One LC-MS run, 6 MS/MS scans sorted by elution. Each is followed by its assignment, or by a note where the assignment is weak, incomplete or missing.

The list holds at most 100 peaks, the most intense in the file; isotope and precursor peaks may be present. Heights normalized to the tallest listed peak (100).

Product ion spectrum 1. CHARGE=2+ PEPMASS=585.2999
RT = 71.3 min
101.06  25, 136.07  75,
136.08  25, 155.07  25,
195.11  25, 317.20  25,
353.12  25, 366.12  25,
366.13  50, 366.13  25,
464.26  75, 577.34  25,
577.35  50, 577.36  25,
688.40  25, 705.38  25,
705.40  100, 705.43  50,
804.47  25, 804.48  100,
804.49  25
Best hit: SDYVQLFAAR [highly likely]
Annotation:
m/z 136.08: imm. Y
m/z 366.13: b3
m/z 464.26: y4
m/z 577.35: y5
m/z 705.40: y6
m/z 804.47: y7

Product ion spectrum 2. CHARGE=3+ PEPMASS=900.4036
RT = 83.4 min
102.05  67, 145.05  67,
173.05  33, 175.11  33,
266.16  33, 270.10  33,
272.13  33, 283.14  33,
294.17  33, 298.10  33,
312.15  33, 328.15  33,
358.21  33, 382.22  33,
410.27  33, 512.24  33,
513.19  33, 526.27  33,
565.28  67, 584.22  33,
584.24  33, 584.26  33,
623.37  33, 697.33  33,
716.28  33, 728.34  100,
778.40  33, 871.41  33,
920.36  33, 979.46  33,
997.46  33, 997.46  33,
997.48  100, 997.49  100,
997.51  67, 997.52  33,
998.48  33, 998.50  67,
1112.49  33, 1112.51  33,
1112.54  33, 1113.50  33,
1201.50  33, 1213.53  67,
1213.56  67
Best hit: [+43.0058]-EADGPALEDDSTEITDPTAYFENR [less likely]
Annotation:
m/z 173.05: b1
m/z 283.14: y4++
m/z 513.19: b5
m/z 565.28: y4
m/z 584.24: b6
m/z 697.33: b7
m/z 728.34: y5
m/z 979.46: y8-H2O
m/z 997.48: y8
m/z 1112.51: y9
m/z 1213.56: y10

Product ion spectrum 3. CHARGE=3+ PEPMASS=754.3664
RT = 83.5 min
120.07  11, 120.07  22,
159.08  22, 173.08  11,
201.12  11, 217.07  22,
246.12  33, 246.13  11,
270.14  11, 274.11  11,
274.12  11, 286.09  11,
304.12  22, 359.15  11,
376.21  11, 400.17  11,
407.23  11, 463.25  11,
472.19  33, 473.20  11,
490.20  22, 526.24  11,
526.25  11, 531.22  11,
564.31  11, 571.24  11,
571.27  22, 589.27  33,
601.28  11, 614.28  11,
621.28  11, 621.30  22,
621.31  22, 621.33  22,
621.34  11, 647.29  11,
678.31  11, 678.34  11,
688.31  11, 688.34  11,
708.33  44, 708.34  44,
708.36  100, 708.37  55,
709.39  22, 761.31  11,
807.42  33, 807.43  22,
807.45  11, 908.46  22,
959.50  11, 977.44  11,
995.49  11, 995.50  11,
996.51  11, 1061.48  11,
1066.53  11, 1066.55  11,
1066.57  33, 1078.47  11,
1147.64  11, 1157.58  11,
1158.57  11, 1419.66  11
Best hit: SESWVGDFSTVASTVSGSTTAGK [almost certain]
Annotation:
m/z 304.12: b3
m/z 376.21: y4
m/z 472.19: b4-H2O
m/z 490.20: b4
m/z 571.24: b5-H2O
m/z 589.27: b5
m/z 621.31: y7
m/z 708.36: y8
m/z 761.31: b7
m/z 807.42: y9
m/z 908.46: y10
m/z 995.50: y11
m/z 1066.53: y12

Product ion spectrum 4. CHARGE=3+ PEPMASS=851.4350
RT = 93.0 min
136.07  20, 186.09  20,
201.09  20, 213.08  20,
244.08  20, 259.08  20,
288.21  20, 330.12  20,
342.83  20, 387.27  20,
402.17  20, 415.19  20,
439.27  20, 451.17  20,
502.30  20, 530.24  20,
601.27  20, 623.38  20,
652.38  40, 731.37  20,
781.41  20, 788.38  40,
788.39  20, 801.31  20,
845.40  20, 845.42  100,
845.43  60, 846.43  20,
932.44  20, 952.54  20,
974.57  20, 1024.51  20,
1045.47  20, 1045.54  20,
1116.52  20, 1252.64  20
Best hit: ALPDLLAAAEAEEAAAEAGGGGDDVIR [highly likely]
Annotation:
m/z 330.12: internal EAE
m/z 387.27: y3
m/z 502.30: y4
m/z 623.38: b6
m/z 731.37: y7
m/z 788.39: y8
m/z 845.40: y9
m/z 845.42: p-H2O+++
m/z 1045.47: y11
m/z 1116.52: y12

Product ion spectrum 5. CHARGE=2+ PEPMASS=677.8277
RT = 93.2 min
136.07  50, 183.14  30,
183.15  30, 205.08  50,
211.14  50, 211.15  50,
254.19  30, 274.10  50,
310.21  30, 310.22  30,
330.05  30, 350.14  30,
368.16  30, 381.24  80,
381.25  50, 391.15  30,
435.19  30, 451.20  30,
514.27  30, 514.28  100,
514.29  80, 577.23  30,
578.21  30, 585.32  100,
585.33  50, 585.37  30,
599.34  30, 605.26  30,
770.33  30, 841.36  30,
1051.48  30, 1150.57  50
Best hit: GDTYWFAPIVAD [more likely than not]
Annotation:
m/z 205.08: y2
m/z 274.10: b3
m/z 310.22: internal PIV
m/z 381.25: internal APIV
m/z 514.28: y5
m/z 585.33: y6
m/z 770.33: b6
m/z 841.36: b7
m/z 1051.48: b9
m/z 1150.57: b10

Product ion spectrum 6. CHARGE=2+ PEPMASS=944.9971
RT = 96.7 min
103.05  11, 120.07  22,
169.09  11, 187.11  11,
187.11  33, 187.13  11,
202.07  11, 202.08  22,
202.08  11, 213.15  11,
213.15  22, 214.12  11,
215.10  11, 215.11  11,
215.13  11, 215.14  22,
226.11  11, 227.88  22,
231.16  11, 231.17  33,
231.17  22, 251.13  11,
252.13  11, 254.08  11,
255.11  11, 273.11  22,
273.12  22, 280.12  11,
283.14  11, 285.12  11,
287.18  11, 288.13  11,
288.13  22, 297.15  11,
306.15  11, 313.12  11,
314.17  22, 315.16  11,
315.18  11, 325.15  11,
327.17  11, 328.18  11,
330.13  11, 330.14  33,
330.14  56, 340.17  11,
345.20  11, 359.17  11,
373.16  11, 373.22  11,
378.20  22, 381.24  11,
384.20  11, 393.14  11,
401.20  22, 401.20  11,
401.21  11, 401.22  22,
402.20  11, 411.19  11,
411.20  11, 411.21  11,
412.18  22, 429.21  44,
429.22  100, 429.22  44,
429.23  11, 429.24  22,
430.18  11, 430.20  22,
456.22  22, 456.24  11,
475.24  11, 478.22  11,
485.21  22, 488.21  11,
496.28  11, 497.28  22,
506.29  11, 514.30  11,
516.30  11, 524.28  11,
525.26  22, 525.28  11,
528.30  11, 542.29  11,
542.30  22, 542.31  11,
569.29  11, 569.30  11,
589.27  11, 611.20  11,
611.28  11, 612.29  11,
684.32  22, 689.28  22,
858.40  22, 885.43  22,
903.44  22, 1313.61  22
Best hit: NSAGVISNDPAGFTIVDVL [highly likely]
Annotation:
m/z 202.08: b2
m/z 231.17: y2
m/z 255.11: b3-H2O
m/z 273.12: b3
m/z 313.12: b4-NH3
m/z 328.18: y3-H2O
m/z 330.14: b4
m/z 401.22: a5
m/z 411.20: b5-H2O
m/z 412.18: b5-NH3
m/z 429.21: b5
m/z 514.30: a6
m/z 524.28: b6-H2O
m/z 525.26: b6-NH3
m/z 542.29: b6
m/z 612.29: b7-NH3
m/z 858.40: b9
m/z 1313.61: b14-H2O

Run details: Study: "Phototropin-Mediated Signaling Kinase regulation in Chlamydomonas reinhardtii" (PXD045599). Species: Chlamydomonas reinhardtii. Proteolytic enzyme: trypsin. Instrument of acquisition: TripleTOF 5600.